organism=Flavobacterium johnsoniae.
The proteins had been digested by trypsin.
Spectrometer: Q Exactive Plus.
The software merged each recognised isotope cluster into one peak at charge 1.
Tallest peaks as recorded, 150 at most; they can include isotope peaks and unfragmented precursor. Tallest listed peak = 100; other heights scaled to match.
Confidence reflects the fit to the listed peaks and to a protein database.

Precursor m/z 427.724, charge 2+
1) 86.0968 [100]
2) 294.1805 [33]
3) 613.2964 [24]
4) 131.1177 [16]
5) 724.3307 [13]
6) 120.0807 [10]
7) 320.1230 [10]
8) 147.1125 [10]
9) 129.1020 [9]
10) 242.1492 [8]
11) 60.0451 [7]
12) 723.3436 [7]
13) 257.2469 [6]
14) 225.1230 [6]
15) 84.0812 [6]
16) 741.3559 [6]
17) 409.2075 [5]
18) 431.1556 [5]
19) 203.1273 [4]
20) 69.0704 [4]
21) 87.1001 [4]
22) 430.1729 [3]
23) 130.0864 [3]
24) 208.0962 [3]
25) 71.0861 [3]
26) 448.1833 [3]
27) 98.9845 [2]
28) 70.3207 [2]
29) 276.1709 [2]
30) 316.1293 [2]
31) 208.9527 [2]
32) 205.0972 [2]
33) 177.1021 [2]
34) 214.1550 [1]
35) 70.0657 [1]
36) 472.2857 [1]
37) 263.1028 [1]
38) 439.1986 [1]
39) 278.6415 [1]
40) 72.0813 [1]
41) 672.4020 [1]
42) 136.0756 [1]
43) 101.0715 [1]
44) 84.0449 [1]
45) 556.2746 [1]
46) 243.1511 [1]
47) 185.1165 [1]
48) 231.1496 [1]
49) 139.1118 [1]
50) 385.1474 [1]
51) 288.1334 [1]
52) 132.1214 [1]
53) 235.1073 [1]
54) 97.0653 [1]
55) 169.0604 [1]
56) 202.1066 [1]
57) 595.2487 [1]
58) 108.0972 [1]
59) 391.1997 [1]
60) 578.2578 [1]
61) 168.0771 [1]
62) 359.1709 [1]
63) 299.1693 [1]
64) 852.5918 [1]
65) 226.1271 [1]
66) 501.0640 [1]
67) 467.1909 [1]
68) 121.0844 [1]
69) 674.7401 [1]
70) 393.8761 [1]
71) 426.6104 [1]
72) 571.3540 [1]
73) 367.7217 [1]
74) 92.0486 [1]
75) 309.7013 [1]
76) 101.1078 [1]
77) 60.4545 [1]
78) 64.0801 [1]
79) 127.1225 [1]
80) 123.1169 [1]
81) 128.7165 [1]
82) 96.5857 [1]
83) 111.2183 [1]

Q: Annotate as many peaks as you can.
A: y(1) = 147.1125; y(2) = 294.1805; y(3) = 409.2075; y(4) = 556.2746; y(4)^2 = 278.6415; y(5) = 613.2964; y(6) = 741.3559; b(2) = 242.1492; b(3) = 299.1693; y(1)-H2O = 129.1020; y(1)-NH3 = 130.0864; y(2)-H2O = 276.1709; y(3)-H2O = 391.1997; y(6)-H2O = 723.3436; y(6)-NH3 = 724.3307; b(2)-NH3 = 225.1230; a(2) = 214.1550; internal GF-CO = 177.1021; internal GF = 205.0972; internal FD-CO = 235.1073; internal FD = 263.1028; internal GFD = 320.1230; internal QGFD = 448.1833; internal GFDF = 467.1909; Imm-Q-NH3 = 84.0449; Imm-K-NH3 = 84.0812; Imm-L/I = 86.0968; Imm-Q = 101.0715; Imm-K = 101.1078; Imm-F = 120.0807; Imm-L/I 13C = 87.1001; Imm-F 13C = 121.0844; b(2)-NH3 13C = 226.1271; b(2) 13C = 243.1511

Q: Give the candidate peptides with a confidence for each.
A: IQGFDFK
Assignment confidence: confident

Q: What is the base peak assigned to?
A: That peak, m/z 86.0968, is Imm-L/I: the immonium ion of leucine or isoleucine.

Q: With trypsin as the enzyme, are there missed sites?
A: None were missed.

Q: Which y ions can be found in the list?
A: y1, y2, y3, y4, y5 and y6.